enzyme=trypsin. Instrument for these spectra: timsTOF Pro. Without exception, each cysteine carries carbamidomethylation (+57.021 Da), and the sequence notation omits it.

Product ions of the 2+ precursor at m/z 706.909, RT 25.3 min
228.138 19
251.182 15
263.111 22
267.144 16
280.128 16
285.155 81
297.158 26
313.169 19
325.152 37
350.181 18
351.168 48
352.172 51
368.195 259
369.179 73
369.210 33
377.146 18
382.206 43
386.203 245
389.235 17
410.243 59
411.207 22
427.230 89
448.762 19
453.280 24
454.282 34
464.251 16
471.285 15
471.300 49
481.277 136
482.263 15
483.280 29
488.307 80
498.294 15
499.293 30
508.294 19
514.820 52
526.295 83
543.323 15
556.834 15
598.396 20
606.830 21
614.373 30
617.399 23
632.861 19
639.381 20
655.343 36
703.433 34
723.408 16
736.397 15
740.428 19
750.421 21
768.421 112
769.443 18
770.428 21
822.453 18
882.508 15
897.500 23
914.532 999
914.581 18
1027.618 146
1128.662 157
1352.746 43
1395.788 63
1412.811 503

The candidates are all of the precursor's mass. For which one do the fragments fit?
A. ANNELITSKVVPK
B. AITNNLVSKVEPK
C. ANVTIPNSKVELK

C.

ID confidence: very high, 99%
Matched peaks: 389.235 [y_3] | 488.307 [y_4] | 703.433 [y_6] | 914.532 [y_8] | 1027.618 [y_9] | 1128.662 [y_10] | 614.373 [y_11++] | 285.155 [b_3] | 386.203 [b_4] | 499.293 [b_5] | 471.285 [y_4-NH3] | 598.396 [y_5-H2O] | 897.500 [y_8-NH3] | 448.762 [y_8-H2O++] | 267.144 [b_3-H2O] | 368.195 [b_4-H2O] | 369.179 [b_4-NH3] | 481.277 [b_5-H2O] | 482.263 [b_5-NH3] | 1412.811 [precursor] | 427.230 [int(PNSK)] | 526.295 [int(PNSKV)] | 655.343 [int(PNSKVE)]